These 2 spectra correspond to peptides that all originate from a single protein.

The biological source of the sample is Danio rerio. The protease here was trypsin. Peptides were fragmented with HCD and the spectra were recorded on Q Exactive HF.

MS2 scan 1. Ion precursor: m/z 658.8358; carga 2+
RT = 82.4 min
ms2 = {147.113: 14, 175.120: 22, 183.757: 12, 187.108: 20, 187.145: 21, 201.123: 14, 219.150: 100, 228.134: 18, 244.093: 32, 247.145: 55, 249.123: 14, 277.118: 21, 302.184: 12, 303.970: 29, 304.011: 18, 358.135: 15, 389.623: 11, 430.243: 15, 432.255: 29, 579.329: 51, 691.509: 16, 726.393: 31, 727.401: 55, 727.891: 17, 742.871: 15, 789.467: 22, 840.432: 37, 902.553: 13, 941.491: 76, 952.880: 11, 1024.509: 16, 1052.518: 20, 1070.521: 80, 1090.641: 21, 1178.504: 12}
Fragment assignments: 175.120 y1 +R, 432.255 y4 +GTV, 579.329 y5 +F, 726.393 y6 +F, 840.432 y7 +N, 941.491 y8 +T, 1070.521 y9 +E, 247.145 b2 +VF, 1052.518 y9-H2O, 219.150 a2, 201.123 int(TV), 249.123 int(FE-CO), 277.118 int(FE)
Putative peptide: VFETNFFGTVR
Confidence: firm, 99%

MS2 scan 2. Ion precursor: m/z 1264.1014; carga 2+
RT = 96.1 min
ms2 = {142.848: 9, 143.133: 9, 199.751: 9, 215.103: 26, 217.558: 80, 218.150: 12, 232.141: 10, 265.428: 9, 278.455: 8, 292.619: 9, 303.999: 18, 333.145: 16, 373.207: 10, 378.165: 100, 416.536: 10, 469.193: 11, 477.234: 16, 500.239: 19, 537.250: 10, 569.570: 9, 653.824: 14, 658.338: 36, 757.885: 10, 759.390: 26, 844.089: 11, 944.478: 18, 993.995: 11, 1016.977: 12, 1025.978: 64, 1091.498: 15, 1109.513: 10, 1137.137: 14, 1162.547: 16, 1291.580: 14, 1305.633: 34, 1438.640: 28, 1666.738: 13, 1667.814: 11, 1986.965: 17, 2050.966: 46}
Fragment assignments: 218.150 y2 +AK, 658.338 y6, 759.390 y7 +T, 944.478 y9 +GQ, 1091.498 y10 +M(ox), 1162.547 y11 +A, 1291.580 y12 +E, 1438.640 y13 +F, 1666.738 y15 +DI, 2050.966 y19, 1025.978 y19++, 215.103 b2 +DV, 378.165 b3 +Y, 477.234 b4 +V, 1986.965 y19-CH4SO, 1016.977 y19-H2O++
Putative peptide: DVYVPSSIDIFEAM(ox)GQTPDDIAK
Confidence: firm, 99%

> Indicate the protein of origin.
Retinol dehydrogenase 8 (rdh8a, Q6PC70).

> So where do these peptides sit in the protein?
VFETNFFGTVR (113-123), DVYVPSSIDIFEAMGQTPDDIAK (221-243).

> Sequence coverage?
The protein has 318 residues and they cover 34 of them (11%).